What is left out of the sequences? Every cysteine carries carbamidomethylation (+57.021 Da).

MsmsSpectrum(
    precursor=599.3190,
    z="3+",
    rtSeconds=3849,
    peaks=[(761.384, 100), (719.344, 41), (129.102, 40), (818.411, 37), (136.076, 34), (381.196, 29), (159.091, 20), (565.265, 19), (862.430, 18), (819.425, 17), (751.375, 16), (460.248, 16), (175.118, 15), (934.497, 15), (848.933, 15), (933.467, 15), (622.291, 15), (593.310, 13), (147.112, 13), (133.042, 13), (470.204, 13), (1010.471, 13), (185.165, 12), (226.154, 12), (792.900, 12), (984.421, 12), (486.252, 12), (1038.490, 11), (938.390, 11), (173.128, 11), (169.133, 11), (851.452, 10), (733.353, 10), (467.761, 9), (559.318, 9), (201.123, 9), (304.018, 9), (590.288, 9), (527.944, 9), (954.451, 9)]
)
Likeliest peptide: no confident match

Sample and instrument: The sample: organism: Loripes orbiculatus with symbionts (Candidatus Thiodiazotropha taylori, Shewanella sp.); material: gill tissue; setting: intertidal seagrass sediment. Proteins were proteolysed with trypsin. Measured on Q Exactive HF (HCD).